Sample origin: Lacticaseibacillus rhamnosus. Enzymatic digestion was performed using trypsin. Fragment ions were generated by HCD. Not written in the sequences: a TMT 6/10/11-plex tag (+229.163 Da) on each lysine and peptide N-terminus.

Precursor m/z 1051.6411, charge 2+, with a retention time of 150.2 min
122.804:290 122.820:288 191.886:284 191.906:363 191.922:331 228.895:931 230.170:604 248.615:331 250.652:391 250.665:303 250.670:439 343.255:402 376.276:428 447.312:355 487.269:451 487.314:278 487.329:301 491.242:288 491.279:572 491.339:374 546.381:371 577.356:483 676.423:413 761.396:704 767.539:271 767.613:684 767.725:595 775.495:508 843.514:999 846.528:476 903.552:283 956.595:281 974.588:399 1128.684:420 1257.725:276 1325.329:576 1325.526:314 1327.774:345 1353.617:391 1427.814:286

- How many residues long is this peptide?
  Peptide length = 17 residues.

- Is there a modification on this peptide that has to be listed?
  No, none.

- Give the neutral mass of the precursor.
  Neutral mass = 2 × (m/z − 1.00728) = 2101.268 Da.

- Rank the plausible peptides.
  IFSVVAGAATLPEAVAK
Assignment confidence: 0.99
Other candidates: none found

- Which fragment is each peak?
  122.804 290 ?
122.820 288 ?
191.886 284 ?
191.906 363 ?
191.922 331 ?
228.895 931 ?
230.170 604 whole tag
248.615 331 ?
250.652 391 ?
250.665 303 ?
250.670 439 ?
343.255 402 b1
376.276 428 y1
447.312 355 y2
487.269 451 ?
487.314 278 ?
487.329 301 ?
491.242 288 ?
491.279 572 ?
491.339 374 ?
546.381 371 y3
577.356 483 b3
676.423 413 b4
761.396 704 ?
767.539 271 ?
767.613 684 ?
767.725 595 ?
775.495 508 b5
843.514 999 y6
846.528 476 b6
903.552 283 b7
956.595 281 y7
974.588 399 b8
1128.684 420 y9
1257.725 276 ?
1325.329 576 ?
1325.526 314 ?
1327.774 345 y12
1353.617 391 ?
1427.814 286 ?

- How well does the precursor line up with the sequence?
  The calculated m/z comes out at 1051.6349, for an error of +5.9 ppm.

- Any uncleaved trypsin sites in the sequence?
  No, none.

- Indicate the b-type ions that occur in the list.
  b1, b3, b4, b5, b6, b7 and b8.